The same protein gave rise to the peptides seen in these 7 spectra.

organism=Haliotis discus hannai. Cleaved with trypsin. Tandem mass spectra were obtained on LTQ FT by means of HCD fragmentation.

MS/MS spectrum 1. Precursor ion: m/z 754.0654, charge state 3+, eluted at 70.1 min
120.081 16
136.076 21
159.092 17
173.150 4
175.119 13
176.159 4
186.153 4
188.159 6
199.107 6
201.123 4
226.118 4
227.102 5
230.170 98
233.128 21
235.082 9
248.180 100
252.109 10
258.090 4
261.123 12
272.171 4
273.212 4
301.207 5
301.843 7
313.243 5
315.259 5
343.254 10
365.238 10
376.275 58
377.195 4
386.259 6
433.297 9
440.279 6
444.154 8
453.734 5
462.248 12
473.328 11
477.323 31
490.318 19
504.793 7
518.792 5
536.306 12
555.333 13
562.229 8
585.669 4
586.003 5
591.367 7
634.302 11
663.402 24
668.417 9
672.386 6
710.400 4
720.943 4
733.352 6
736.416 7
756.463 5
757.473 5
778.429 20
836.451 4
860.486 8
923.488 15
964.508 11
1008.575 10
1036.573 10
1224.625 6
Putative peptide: [+229.1629]-NHGSQIGIPYWDWTK[+229.1629] (prob. 99%)
Peak annotations: 136.076 (Imm-Y); 159.092 (Imm-W); 230.170 (whole tag); 376.275 (y1); 377.195 (b5^2+); 453.734 (b7-17^2+); 462.248 (b7^2+); 477.323 (y2); 518.792 (b8^2+); 562.229 (PYWD internal); 663.402 (y3); 778.429 (y4); 923.488 (b7); 964.508 (y5); 1008.575 (a8); 1036.573 (b8); 1224.625 (y7)

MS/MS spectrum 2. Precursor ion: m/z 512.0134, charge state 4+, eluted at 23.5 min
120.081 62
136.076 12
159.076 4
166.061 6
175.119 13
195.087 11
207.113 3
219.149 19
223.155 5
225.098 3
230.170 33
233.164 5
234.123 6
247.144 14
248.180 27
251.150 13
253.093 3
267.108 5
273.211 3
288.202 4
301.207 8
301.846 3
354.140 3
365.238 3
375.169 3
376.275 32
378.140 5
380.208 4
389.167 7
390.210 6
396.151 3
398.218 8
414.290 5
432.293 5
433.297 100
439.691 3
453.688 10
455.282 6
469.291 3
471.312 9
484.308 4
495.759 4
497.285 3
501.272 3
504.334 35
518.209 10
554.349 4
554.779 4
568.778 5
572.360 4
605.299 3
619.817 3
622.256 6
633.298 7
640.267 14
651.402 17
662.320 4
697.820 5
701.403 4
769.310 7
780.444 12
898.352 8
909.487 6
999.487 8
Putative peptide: VFIHGTGATDHEEFAGK[+229.1629] (prob. 99%)
Peak annotations: 120.081 (Imm-F); 159.076 (GT internal); 195.087 (HG internal); 219.149 (a2); 223.155 (IH-28 internal); 225.098 (DH-28 internal); 230.170 (whole tag); 247.144 (b2); 251.150 (IH internal); 253.093 (DH internal); 267.108 (HE internal); 354.140 (TDH internal); 376.275 (y1); 378.140 (HEE-18 internal); 396.151 (HEE internal); 398.218 (FIH internal); 433.297 (y2); 469.291 (a4); 497.285 (b4); 504.334 (y3); 568.778 (b11^2+); 633.298 (b12^2+); 651.402 (y4); 697.820 (b13^2+); 780.444 (y5); 909.487 (y6); 999.487 (b10)

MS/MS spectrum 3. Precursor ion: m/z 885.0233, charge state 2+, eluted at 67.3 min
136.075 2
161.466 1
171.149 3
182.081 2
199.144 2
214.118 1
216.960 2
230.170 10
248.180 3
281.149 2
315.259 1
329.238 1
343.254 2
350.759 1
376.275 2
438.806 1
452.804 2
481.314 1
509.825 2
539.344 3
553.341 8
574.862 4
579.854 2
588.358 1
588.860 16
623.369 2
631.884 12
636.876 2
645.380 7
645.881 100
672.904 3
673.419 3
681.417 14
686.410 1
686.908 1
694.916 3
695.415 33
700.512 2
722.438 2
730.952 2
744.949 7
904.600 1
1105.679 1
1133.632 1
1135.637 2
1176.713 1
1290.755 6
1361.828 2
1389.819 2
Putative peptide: [+229.1629]-LK[+229.1629]GFGGSANVVVY (prob. 99%)
Peak annotations: 136.075 (Imm-Y); 171.149 (VV-28 internal); 182.081 (y1); 199.144 (VV internal); 214.118 (NV internal); 230.170 (whole tag); 281.149 (y2); 315.259 (a1); 343.254 (b1); 509.825 (b6^2+); 553.341 (b7^2+); 579.854 (b8-18^2+); 588.860 (b8^2+); 636.876 (b9-18^2+); 645.881 (b9^2+); 686.410 (b10-18^2+); 686.908 (b10-17^2+); 695.415 (b10^2+); 700.512 (b2); 744.949 (b11^2+); 904.600 (b4); 1105.679 (b7); 1176.713 (b8); 1290.755 (b9); 1361.828 (a10); 1389.819 (b10)

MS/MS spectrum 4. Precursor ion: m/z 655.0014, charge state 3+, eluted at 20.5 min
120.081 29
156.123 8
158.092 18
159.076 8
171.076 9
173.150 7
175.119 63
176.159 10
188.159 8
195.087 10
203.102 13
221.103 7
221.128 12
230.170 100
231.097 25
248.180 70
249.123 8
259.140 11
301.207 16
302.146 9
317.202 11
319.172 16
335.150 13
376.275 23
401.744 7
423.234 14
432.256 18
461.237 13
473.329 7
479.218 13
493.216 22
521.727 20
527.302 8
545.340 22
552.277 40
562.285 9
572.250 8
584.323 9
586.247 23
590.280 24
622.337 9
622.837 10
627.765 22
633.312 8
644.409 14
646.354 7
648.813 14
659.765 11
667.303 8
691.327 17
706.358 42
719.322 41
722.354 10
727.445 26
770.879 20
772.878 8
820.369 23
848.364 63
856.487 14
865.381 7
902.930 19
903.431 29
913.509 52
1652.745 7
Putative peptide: [+229.1629]-SYK[+229.1629]SENEDEFTR (prob. 99%)
Peak annotations: 120.081 (Imm-F); 158.092 (y1-17); 175.119 (y1); 230.170 (whole tag); 259.140 (y2-17); 317.202 (b1); 423.234 (y3); 527.302 (b5^2+); 552.277 (y4); 584.323 (b6^2+); 667.303 (y5); 706.358 (b8^2+); 770.879 (b9^2+)

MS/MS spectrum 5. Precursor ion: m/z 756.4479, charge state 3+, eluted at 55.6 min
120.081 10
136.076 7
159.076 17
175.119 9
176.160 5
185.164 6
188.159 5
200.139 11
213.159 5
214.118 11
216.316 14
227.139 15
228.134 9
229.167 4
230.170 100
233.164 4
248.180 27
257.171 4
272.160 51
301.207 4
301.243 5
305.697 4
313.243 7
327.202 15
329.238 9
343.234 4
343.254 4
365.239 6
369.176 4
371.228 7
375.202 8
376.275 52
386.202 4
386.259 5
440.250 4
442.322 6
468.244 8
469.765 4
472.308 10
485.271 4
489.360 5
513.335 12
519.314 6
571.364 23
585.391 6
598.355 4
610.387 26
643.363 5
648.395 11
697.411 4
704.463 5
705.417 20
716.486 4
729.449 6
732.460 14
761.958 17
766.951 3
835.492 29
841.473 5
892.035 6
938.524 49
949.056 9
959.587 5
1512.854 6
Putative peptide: SALVNIFINK[+229.1629]PGSSPHK[+229.1629] (prob. 99%)
Peak annotations: 120.081 (Imm-F); 159.076 (b2); 185.164 (LV-28 internal); 200.139 (NI-28 internal); 213.159 (LV internal); 214.118 (VN internal); 228.134 (NI internal); 230.170 (whole tag); 257.171 (y2^2+); 272.160 (b3); 305.697 (y3^2+); 327.202 (LVN internal); 343.234 (a4); 371.228 (b4); 375.202 (NIF internal); 376.275 (y1); 468.244 (b5-17); 469.765 (y7^2+); 472.308 (NK[+229.1629] internal); 485.271 (b5); 513.335 (y2); 585.391 (INK[+229.1629] internal); 598.355 (b6); 610.387 (y3); 648.395 (y8^2+); 705.417 (y9^2+); 732.460 (FINK[+229.1629] internal); 761.958 (y10^2+); 835.492 (y11^2+); 841.473 (y6); 892.035 (y12^2+); 938.524 (y7); 949.056 (y13^2+)

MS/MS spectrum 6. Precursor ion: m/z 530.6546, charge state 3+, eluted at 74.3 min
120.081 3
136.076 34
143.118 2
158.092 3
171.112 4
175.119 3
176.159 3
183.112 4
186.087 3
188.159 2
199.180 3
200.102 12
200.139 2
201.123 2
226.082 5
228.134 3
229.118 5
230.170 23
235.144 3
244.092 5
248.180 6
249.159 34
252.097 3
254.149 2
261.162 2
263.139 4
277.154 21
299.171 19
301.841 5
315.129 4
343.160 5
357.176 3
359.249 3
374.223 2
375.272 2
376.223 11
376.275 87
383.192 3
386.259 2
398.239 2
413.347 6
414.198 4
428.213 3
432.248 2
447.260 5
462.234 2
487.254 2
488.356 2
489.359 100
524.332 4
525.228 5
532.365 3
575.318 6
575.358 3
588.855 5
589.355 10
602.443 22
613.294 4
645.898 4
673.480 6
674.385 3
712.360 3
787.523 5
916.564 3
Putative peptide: LYVAQVENALLK[+229.1629] (prob. 99%)
Peak annotations: 136.076 (Imm-Y); 143.118 (VA-28 internal); 158.092 (NA-28 internal); 171.112 (VA internal); 186.087 (NA internal); 200.102 (AQ internal); 200.139 (QV-28 internal); 201.123 (VE-28 internal); 226.082 (EN-18 internal); 228.134 (QV internal); 229.118 (VE internal); 230.170 (whole tag); 235.144 (YV-28 internal); 244.092 (EN internal); 249.159 (a2); 263.139 (YV internal); 277.154 (b2); 299.171 (VAQ internal); 315.129 (ENA internal); 343.160 (VEN internal); 357.176 (QVE internal); 359.249 (y1-17); 376.223 (b3); 376.275 (y1); 398.239 (VAQV internal); 414.198 (VENA internal); 428.213 (AQVE internal); 447.260 (b4); 462.234 (YVAQ internal); 489.359 (y2); 575.318 (b5); 602.443 (y3); 673.480 (y4); 674.385 (b6); 787.523 (y5); 916.564 (y6)

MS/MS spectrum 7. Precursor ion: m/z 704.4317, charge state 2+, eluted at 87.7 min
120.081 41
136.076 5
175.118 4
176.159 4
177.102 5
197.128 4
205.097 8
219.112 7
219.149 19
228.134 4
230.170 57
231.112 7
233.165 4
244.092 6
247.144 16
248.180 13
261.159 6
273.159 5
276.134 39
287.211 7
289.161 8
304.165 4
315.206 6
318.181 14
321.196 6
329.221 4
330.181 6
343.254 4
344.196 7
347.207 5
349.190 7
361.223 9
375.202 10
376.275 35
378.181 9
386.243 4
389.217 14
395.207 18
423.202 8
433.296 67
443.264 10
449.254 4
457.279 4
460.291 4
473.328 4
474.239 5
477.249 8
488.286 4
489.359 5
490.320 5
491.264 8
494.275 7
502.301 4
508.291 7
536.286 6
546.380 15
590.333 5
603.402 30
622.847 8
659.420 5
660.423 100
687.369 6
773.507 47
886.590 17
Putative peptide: VFAGFLLGGIGK[+229.1629] (prob. 99%)
Peak annotations: 120.081 (Imm-F); 177.102 (GF-28 internal); 205.097 (GF internal); 219.112 (FA internal); 219.149 (a2); 228.134 (LGG internal); 230.170 (whole tag); 233.165 (FL-28 internal); 247.144 (b2); 261.159 (FL internal); 276.134 (FAG internal); 318.181 (b3); 347.207 (a4); 375.202 (b4); 376.275 (y1); 389.217 (AGFL internal); 423.202 (FAGF internal); 433.296 (y2); 546.380 (y3); 603.402 (y4); 660.423 (y5); 773.507 (y6); 886.590 (y7)

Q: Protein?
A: Hemocyanin type 1 (A0A7R6RYX0).